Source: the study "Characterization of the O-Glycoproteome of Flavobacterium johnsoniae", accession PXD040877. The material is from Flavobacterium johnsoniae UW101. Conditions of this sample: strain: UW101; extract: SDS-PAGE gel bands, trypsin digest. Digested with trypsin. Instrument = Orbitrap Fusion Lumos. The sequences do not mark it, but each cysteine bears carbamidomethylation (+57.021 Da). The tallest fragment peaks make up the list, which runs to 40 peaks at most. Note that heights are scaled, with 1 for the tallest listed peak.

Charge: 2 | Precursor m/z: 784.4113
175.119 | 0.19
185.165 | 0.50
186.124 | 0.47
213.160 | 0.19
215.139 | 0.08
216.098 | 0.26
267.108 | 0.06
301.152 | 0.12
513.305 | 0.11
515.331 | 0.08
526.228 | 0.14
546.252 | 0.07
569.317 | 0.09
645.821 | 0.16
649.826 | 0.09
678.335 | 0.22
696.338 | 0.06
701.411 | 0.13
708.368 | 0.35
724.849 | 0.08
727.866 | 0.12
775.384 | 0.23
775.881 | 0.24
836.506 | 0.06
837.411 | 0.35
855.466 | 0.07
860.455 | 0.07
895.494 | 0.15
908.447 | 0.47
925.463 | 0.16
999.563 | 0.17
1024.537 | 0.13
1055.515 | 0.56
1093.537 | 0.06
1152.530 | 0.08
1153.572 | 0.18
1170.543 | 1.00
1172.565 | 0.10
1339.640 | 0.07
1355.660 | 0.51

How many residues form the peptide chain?
Residue count: 14.

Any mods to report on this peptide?
None.

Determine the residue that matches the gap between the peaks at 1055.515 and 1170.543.
For a gap of 115.028, the match is aspartate (D), with residue mass 115.027.

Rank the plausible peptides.
LVGKDFAEGFTVER
Confidence: 99%

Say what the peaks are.
y1+ (175.119) | y6+ (708.368) | y7+ (837.411) | y8+ (908.447) | y9+ (1055.515) | y10+ (1170.543) | y11++ (649.826) | y12+ (1355.660) | y12++ (678.335) | y13++ (727.866) | b2+ (213.160) | b5+ (513.305) | b8+ (860.455) | y10-H2O+ (1152.530) | a2+ (185.165) | int GK (186.124) | int GKD (301.152)